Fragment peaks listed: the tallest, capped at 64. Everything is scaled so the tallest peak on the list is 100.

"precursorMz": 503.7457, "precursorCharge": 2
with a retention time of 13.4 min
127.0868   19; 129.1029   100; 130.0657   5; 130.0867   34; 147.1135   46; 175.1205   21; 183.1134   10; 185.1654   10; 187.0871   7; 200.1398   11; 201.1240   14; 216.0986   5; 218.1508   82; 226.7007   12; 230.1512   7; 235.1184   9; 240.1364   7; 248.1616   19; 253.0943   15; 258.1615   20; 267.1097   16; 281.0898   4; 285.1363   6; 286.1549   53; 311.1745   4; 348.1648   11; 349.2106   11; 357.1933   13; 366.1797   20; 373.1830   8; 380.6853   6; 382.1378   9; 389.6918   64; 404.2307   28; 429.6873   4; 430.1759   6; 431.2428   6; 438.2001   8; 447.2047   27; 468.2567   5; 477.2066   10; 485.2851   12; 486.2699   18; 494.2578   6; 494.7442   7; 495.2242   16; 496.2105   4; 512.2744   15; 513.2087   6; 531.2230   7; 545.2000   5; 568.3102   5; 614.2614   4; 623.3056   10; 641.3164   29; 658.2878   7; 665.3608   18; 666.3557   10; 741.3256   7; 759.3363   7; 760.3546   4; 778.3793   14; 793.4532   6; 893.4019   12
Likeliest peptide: LDHEYTTK (prob. 0.99)
Cleavage: one end was not made by the enzyme
Annotated peaks: y1 (147.11); y2 (248.16); y3 (349.21); y4 (512.27); y5 (641.32); y6 (778.38); y6^2+ (389.69); y7 (893.40); y7^2+ (447.20); b3 (366.18); b4 (495.22); b5 (658.29); b6 (759.34); y1-18 (129.10); y1-17 (130.09); y2-18 (230.15); y4-18 (494.26); y5-18 (623.31); y6-18^2+ (380.69); y7-18^2+ (438.20); b3-18 (348.16); b4-18 (477.21); b6-18 (741.33); a2 (201.12); p-18^2+ (494.74); DH internal (253.09); HE internal (267.11); DHE internal (382.14); HEY internal (430.18); HEYT internal (531.22); DHEY internal (545.20)

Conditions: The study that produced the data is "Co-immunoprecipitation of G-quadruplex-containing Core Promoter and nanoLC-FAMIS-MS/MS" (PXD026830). Species: Homo sapiens. Sample conditions: strain: HEK293T; material: nuclear extract; extract: pull-down with biotinylated G4-containing core promoter DNA; treatment: vehicle (DMSO). Protease for the digest: trypsin. Mass spectrometer: Orbitrap Exploris 480. Fragmentation method: HCD.